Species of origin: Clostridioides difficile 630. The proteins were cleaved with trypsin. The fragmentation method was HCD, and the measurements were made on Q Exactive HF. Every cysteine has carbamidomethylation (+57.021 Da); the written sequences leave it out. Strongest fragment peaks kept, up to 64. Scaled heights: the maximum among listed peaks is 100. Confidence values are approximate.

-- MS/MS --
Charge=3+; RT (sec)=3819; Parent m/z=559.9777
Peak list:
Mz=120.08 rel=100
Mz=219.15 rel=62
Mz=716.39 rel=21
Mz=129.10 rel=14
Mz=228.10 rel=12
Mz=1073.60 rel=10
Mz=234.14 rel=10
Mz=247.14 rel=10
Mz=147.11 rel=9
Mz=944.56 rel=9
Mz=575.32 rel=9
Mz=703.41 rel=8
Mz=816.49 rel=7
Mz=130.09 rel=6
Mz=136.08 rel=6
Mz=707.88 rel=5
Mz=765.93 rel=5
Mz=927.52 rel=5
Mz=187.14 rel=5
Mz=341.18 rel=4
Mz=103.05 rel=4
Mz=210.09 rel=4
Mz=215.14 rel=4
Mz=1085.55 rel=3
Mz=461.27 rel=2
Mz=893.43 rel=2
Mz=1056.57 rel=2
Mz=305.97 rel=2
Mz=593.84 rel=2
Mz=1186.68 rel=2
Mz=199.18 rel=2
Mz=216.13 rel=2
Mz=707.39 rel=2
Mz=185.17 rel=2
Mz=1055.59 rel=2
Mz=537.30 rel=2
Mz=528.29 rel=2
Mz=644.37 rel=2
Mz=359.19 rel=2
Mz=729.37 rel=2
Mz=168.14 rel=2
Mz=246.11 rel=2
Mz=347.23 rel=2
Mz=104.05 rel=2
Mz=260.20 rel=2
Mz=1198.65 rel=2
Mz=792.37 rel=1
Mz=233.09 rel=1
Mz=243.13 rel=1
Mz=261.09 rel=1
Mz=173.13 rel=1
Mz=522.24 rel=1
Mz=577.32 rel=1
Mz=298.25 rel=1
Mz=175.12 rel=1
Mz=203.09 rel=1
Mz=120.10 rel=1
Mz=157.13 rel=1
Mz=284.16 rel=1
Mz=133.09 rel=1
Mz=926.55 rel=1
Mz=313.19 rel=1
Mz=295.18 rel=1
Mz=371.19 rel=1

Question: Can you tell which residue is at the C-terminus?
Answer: Lysine, i.e. K.

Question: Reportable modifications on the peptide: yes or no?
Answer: No reportable modification.

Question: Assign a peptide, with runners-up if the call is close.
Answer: FVGSTLEQLKNNLSK 0.99

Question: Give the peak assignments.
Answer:
imm. F	120.08
y1-H2O	129.10
y1-NH3	130.09
y1	147.11
int. TL-CO	187.14
int. TL	215.14
y2-H2O	216.13
a2	219.15
int. GST-H2O	228.10
y2	234.14
int. LE	243.13
int. GST	246.11
b2	247.14
y3	347.23
int. GSTL	359.19
int. LEQ	371.19
y4	461.27
y9-H2O^2+	528.29
y9^2+	537.30
y5	575.32
y10^2+	593.84
y11^2+	644.37
y6	703.41
y13-H2O^2+	707.39
y13-NH3^2+	707.88
y13^2+	716.39
y14^2+	765.93
y7	816.49
y8-H2O	926.55
y8-NH3	927.52
y8	944.56
y9-H2O	1055.59
y9-NH3	1056.57
y9	1073.60
y10	1186.68

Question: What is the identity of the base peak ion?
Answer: You are looking at imm. F at m/z 120.08, which corresponds to the immonium ion of phenylalanine.

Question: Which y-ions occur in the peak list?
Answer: y1, y2, y3, y4, y5, y6, y7, y8, y9, y10, y11, y13 and y14.